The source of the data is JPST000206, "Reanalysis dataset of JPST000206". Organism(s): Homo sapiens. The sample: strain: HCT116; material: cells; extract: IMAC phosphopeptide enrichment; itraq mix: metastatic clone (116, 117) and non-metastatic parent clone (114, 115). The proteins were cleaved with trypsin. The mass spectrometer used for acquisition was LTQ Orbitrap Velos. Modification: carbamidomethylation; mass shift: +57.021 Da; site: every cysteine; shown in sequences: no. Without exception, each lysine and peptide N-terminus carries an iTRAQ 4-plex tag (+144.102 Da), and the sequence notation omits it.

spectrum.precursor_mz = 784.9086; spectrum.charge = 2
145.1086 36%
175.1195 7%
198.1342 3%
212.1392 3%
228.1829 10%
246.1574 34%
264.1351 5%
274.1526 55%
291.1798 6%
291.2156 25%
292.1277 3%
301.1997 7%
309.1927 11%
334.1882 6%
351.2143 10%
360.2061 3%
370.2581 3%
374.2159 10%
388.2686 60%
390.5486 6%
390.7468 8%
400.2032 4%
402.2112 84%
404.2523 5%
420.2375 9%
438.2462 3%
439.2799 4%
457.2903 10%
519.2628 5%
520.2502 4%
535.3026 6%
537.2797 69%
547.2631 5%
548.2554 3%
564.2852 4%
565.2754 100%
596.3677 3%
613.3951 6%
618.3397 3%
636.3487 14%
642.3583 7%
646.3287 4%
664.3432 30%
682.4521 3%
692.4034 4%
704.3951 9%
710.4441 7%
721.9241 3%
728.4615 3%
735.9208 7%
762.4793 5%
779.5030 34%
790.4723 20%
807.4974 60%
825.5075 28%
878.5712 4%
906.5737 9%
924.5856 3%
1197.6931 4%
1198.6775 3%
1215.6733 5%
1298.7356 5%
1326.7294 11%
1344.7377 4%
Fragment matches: 291.2156: y1, 388.2686: y2, 274.1526: b1, 402.2112: b2, 565.2754: b3, 664.3432: b4, 370.2581: y2-H2O, 457.2903: y3-H3PO4, 613.3951: y4-H3PO4, 710.4441: y5-H3PO4, 807.4974: y6-H3PO4, 404.2523: y6-H3PO4^2, 906.5737: y7-H3PO4, 1197.6931: y9-H3PO4, 547.2631: b3-H2O, 646.3287: b4-H2O, 246.1574: a1, 374.2159: a2, 537.2797: a3, 636.3487: a4, 735.9208: parent-H3PO4^2, 264.1351: internal-QY-CO, 292.1277: internal-QY, 351.2143: internal-PPR, 145.1086: tag ion, 1198.6775: y9-H3PO4 isotope
Match: EQYVPPRS(+79.97)PK, probability 0.99
Modifications: phosphorylation on S8; Theoretical neutral mass: 1567.8003 Da; Explained intensity: 71%; Backbone bonds with an ion: 6 of 9; Protein match: La-related protein 4 (LARP4, Q71RC2); Protein positions: 715-724; Species: Homo sapiens; Neutral mass: 1567.803 Da; Residues the ladder does not order: P5-S8